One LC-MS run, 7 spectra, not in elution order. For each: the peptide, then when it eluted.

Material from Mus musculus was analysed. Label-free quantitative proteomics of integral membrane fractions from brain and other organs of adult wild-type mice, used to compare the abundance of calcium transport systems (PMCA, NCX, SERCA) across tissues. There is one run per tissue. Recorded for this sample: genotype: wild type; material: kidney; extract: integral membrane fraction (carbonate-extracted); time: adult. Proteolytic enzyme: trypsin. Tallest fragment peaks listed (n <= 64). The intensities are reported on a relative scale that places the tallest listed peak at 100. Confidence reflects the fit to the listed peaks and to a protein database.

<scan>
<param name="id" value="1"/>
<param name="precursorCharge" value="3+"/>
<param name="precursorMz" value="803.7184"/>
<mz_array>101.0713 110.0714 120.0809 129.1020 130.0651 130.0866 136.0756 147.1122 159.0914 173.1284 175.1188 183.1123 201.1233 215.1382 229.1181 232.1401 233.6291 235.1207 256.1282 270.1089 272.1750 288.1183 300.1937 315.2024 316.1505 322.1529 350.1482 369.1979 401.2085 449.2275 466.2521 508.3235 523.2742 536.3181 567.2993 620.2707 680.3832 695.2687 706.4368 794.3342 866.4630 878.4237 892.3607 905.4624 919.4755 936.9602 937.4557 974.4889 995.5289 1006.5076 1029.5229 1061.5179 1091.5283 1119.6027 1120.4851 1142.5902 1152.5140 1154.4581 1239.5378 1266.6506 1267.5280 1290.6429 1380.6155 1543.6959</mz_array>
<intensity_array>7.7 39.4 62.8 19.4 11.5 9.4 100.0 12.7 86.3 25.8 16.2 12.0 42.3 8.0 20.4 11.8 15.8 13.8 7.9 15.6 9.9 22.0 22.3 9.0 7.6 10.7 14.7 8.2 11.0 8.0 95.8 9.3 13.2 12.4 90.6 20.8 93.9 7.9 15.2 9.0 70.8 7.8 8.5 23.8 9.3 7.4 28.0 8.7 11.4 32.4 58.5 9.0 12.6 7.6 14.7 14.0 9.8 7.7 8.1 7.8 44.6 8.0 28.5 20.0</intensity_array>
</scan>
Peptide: IDSFQYHNDFIYWLTPHGR (99%)
Ion assignments: 101.0713 (imm Q), 110.0714 (imm H), 120.0809 (imm F), 136.0756 (imm Y), 159.0914 (imm W), 175.1188 (y1), 201.1233 (a2), 215.1382 (internal LT), 229.1181 (b2), 232.1401 (y2), 233.6291 (y4(2+)), 235.1207 (internal PH), 316.1505 (b3), 322.1529 (internal YW-CO), 350.1482 (internal YW), 369.1979 (y3), 449.2275 (y4-NH3), 466.2521 (y4), 567.2993 (y5), 680.3832 (y6), 866.4630 (y7), 1029.5229 (y8), 1239.5378 (a10), 1267.5280 (b10), 1380.6155 (b11), 1543.6959 (b12)
Another precursor seems to contribute: SIVVHPAAGYM[Oxidation]FLSDWFRPAK, 3+, precursor 803.41. Ions: 147.1122 (y1), 300.1937 (b3), 315.2024 (y3), 536.3181 (b5), 919.4755 (y7), 995.5289 (b10), 1006.5076 (y8)
tR = 130.3 min

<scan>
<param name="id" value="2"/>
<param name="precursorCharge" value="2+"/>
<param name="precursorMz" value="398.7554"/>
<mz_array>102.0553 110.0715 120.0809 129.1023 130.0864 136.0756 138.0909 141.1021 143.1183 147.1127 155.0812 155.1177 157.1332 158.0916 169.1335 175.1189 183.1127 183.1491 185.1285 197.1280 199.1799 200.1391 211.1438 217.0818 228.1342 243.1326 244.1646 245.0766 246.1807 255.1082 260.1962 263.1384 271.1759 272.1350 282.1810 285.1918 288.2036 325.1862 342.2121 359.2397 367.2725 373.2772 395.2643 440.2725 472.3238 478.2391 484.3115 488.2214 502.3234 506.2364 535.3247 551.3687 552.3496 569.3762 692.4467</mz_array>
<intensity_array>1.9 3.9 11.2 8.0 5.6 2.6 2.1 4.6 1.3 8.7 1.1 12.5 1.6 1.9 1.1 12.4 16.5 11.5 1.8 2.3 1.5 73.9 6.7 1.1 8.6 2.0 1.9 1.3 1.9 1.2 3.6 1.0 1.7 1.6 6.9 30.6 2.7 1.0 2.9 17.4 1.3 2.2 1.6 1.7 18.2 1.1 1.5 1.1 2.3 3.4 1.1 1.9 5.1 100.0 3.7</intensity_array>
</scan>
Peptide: NLPLALR (99%)
Ion assignments: 157.1332 (internal LA-CO), 158.0916 (y1-NH3), 175.1189 (y1), 183.1491 (internal LP-CO), 185.1285 (internal LA), 200.1391 (a2), 211.1438 (internal LP), 228.1342 (b2), 271.1759 (y2-NH3), 282.1810 (internal PLA), 285.1918 (y5(2+)), 288.2036 (y2), 325.1862 (b3), 342.2121 (y3-NH3), 359.2397 (y3), 395.2643 (internal LPLA), 472.3238 (y4), 552.3496 (y5-NH3), 569.3762 (y5)
tR = 77.3 min

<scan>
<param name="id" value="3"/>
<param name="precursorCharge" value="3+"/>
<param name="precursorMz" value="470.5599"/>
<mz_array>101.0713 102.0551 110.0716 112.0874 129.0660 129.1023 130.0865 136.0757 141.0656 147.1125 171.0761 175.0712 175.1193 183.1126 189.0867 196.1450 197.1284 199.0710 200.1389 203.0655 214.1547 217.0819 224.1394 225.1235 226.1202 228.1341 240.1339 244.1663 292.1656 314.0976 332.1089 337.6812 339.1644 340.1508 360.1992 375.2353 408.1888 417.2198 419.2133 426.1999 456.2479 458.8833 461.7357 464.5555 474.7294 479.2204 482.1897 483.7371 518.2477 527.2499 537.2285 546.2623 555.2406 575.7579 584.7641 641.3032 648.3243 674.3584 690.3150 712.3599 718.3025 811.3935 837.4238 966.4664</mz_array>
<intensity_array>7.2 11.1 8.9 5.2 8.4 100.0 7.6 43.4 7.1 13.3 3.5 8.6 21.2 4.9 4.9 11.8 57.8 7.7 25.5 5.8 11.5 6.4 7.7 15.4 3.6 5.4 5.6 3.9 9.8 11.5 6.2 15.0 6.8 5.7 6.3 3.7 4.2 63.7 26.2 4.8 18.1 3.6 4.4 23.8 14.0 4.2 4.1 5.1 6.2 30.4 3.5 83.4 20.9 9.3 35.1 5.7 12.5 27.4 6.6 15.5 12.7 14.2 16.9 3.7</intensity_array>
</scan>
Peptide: QLDSEYKEGGQR (99%)
Ion assignments: 101.0713 (a1), 102.0551 (imm E), 112.0874 (imm R-NH3), 136.0757 (imm Y), 175.0712 (internal DS-CO), 175.1193 (y1), 189.0867 (internal SE-CO), 199.0710 (internal SE-H2O), 203.0655 (internal DS), 214.1547 (a2), 217.0819 (internal SE), 224.1394 (b2-H2O), 225.1235 (b2-NH3), 292.1656 (internal YK), 314.0976 (internal DSE-H2O), 332.1089 (internal DSE), 337.6812 (y6(2+)), 339.1644 (b3-H2O), 340.1508 (b3-NH3), 360.1992 (y3), 417.2198 (y4), 419.2133 (y7(2+)), 426.1999 (b4-H2O), 464.5555 (precursor-H2O(3+)), 474.7294 (y8-H2O(2+)), 483.7371 (y8(2+)), 518.2477 (y9-H2O(2+)), 527.2499 (y9(2+)), 546.2623 (y5), 555.2406 (b5-H2O), 575.7579 (y10-H2O(2+)), 584.7641 (y10(2+)), 641.3032 (y11(2+)), 674.3584 (y6), 718.3025 (b6-H2O), 837.4238 (y7), 966.4664 (y8)
tR = 33.1 min

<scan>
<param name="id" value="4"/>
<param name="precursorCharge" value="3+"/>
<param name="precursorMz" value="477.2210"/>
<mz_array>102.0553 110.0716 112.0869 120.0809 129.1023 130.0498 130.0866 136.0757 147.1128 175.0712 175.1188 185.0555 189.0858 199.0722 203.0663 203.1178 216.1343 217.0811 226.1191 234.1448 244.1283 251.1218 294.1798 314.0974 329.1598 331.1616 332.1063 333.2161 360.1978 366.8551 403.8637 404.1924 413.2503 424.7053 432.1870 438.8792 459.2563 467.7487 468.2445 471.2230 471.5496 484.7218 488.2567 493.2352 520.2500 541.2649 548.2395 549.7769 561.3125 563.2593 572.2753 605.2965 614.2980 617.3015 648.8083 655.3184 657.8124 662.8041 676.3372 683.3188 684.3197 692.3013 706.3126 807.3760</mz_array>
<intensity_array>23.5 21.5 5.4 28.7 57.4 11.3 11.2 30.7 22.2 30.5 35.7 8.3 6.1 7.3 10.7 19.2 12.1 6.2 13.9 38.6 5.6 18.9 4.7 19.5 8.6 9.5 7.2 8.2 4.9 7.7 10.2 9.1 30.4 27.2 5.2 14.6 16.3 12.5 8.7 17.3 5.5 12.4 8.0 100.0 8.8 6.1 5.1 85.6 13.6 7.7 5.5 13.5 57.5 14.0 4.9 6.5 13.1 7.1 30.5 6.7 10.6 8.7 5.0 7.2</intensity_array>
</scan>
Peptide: DSEIHREQMER (99%)
Ion assignments: 102.0553 (imm E), 110.0716 (imm H), 112.0869 (imm R-NH3), 175.0712 (a2), 175.1188 (y1), 185.0555 (b2-H2O), 189.0858 (internal SE-CO), 199.0722 (internal SE-H2O), 203.0663 (b2), 217.0811 (internal SE), 314.0974 (b3-H2O), 332.1063 (b3), 366.8551 (y8(3+)), 424.7053 (y6(2+)), 438.8792 (y10(3+)), 471.5496 (precursor-NH3(3+)), 484.7218 (y7-NH3(2+)), 493.2352 (y7(2+)), 541.2649 (y8-NH3(2+)), 549.7769 (y8(2+)), 563.2593 (y4), 605.2965 (y9-H2O(2+)), 614.2980 (y9(2+)), 648.8083 (y10-H2O(2+)), 657.8124 (y10(2+)), 692.3013 (y5)
Another precursor seems to contribute: RDTFYKEQQGR, 3+, precursor 476.57. Ions: 360.1978 (y3), 488.2567 (y4), 520.2500 (b4), 617.3015 (y5), 683.3188 (b5)
tR = 29.1 min

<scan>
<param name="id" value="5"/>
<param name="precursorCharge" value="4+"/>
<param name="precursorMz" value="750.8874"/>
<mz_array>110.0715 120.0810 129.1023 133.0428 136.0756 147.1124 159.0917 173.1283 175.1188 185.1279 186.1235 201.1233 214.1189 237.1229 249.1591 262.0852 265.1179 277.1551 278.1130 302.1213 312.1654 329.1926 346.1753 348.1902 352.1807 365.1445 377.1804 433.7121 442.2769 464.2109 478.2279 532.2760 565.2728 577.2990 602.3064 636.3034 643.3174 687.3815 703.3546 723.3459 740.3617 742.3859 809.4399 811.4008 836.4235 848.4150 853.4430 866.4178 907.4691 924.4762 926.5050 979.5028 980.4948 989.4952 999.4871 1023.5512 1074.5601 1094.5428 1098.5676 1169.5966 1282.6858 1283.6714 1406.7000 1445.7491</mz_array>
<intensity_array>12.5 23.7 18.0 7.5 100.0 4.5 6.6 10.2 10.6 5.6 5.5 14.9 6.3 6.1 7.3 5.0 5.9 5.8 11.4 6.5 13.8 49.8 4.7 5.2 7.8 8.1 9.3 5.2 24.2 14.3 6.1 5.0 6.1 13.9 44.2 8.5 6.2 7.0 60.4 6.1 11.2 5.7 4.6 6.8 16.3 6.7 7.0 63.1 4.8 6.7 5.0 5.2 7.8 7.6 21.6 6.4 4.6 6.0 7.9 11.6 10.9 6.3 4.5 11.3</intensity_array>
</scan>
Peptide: ISYNVYLAVYSIAHALQDIYTC[Carbamidomethyl]LPGR (99%)
Ion assignments: 110.0715 (imm H), 133.0428 (imm C(cam)), 136.0756 (imm Y), 173.1283 (a2), 175.1188 (y1), 185.1279 (internal LA), 186.1235 (internal NV-CO), 201.1233 (b2), 214.1189 (internal NV), 237.1229 (internal YT-CO), 249.1591 (internal YL-CO), 262.0852 (internal TC[Carbamidomethyl]), 265.1179 (internal YT), 277.1551 (internal YL), 278.1130 (internal YN), 312.1654 (y3-NH3), 329.1926 (y3), 346.1753 (b3-H2O), 348.1902 (internal YLA), 352.1807 (y6(2+)), 365.1445 (internal SYN), 377.1804 (internal YNV), 433.7121 (y7(2+)), 442.2769 (y4), 464.2109 (internal SYNV), 478.2279 (b4), 577.2990 (b5), 602.3064 (y5), 703.3546 (y6), 740.3617 (b6), 836.4235 (b7-NH3), 848.4150 (y7-H2O), 853.4430 (b7), 866.4178 (y7), 924.4762 (b8), 979.5028 (y8), 980.4948 (y17-H2O(2+)), 989.4952 (y17(2+)), 1023.5512 (b9), 1169.5966 (b10-NH3), 1406.7000 (y12)
tR = 149.5 min

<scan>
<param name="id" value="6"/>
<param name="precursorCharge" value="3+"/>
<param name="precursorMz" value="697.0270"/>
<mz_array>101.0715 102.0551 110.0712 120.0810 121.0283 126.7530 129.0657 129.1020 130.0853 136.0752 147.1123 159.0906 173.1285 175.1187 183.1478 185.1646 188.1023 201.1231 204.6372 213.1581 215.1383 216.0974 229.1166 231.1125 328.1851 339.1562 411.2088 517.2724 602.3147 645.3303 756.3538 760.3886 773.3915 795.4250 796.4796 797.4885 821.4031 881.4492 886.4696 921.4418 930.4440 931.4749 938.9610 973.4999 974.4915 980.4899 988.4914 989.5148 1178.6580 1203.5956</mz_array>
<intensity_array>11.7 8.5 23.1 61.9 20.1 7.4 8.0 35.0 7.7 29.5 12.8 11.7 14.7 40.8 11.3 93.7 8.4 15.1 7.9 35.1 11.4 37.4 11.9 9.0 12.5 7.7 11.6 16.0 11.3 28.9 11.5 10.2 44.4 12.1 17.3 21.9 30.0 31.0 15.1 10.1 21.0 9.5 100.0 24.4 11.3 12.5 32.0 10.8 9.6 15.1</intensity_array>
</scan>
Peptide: LVDLERDFQSLQQNVER (99%)
Ion assignments: 101.0715 (imm Q), 102.0551 (imm E), 120.0810 (imm F), 173.1285 (internal SL-CO), 175.1187 (y1), 185.1646 (a2), 188.1023 (internal QS-CO), 201.1231 (internal SL), 213.1581 (b2), 216.0974 (internal QS), 229.1166 (internal DL), 328.1851 (b3), 517.2724 (y4), 602.3147 (b10(2+)), 645.3303 (y5), 756.3538 (y6-NH3), 760.3886 (y12(2+)), 773.3915 (y6), 881.4492 (y14(2+)), 886.4696 (y7), 930.4440 (y15-NH3(2+)), 938.9610 (y15(2+)), 973.4999 (y8), 988.4914 (b8), 1203.5956 (b10)
tR = 158.6 min

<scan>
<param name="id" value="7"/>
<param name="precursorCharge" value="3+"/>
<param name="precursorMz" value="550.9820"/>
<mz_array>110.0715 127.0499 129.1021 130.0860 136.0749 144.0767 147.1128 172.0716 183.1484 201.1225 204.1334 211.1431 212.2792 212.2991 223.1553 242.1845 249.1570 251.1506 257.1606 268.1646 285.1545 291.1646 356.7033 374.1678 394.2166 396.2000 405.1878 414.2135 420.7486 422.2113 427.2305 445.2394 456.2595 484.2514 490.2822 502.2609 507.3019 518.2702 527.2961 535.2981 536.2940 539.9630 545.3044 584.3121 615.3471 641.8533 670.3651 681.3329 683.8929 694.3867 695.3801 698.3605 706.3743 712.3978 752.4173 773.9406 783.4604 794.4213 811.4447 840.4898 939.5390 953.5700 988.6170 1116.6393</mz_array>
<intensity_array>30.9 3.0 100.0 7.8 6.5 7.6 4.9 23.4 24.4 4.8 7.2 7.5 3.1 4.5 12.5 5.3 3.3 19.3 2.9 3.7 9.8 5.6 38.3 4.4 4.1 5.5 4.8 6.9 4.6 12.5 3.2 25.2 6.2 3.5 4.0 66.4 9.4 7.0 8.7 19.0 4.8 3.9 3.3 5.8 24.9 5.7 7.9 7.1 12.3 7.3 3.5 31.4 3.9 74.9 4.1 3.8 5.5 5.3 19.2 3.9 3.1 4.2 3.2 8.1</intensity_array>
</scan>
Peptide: NGIHLYLKPLGPGSGK (99%)
Ion assignments: 110.0715 (imm H), 129.1021 (y1-H2O), 130.0860 (y1-NH3), 136.0749 (imm Y), 144.0767 (a2), 147.1128 (y1), 172.0716 (b2), 183.1484 (internal PL-CO), 204.1334 (y2), 211.1431 (internal PL), 223.1553 (internal IH-CO), 242.1845 (internal LK), 251.1506 (internal IH), 257.1606 (a3), 268.1646 (internal PLG), 285.1545 (b3), 291.1646 (y3), 356.7033 (y8(2+)), 394.2166 (a4), 405.1878 (b4-NH3), 414.2135 (internal HLY), 420.7486 (y9(2+)), 422.2113 (b4), 427.2305 (y5-H2O), 445.2394 (y5), 484.2514 (y6-H2O), 502.2609 (y6), 507.3019 (a5), 518.2702 (b5-NH3), 527.2961 (internal IHLY), 535.2981 (b5), 545.3044 (precursor-NH3(3+)), 615.3471 (y7), 670.3651 (a6), 681.3329 (b6-NH3), 683.8929 (y13(2+)), 694.3867 (y8-H2O), 695.3801 (y8-NH3), 698.3605 (b6), 712.3978 (y8), 794.4213 (b7-NH3), 811.4447 (b7), 840.4898 (y9), 939.5390 (b8), 953.5700 (y10), 1116.6393 (y11)
tR = 80.3 min